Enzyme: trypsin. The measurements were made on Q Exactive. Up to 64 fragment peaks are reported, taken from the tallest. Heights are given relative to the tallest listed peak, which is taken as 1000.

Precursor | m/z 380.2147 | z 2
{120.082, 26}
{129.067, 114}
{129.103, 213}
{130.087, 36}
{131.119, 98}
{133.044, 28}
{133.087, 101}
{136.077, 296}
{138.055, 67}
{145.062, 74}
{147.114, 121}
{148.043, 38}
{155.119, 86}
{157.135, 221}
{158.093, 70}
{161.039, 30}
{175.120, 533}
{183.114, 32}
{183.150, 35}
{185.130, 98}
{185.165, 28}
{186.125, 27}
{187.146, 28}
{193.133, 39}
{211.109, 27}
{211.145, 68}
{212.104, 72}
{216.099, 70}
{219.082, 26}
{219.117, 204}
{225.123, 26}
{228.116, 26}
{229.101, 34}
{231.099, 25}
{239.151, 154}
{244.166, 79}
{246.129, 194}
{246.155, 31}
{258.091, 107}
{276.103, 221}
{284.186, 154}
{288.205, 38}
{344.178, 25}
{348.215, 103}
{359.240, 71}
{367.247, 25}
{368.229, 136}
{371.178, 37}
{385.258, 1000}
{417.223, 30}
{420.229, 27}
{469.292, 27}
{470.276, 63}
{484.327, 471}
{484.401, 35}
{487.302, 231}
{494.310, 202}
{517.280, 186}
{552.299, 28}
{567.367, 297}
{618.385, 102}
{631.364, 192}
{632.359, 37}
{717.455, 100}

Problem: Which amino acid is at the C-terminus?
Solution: R, that is, arginine.

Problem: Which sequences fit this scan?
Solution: GAM[Oxidation]VPIR
Match confidence: 0.99
Close rivals: none found

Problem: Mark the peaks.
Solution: 385.258 is y3; 175.120 is y1; 484.327 is y4; 567.367 is y5-CH4SO; 276.103 is b3; 631.364 is y5; 368.229 is y3-NH3; 129.067 is b2; 258.091 is b3-H2O; 348.215 is precursor-CH4SO++; 212.104 is b3-CH4SO; 158.093 is y1-NH3; 288.205 is y2; 367.247 is y3-H2O

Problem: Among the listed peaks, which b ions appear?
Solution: b2 and b3.

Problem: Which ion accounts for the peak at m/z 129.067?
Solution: Identity of m/z 129.067: b2 - the first 2 residues (GA), charge 1+.

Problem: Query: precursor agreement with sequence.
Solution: We calculate m/z 380.2127, so the error is +5.2 ppm.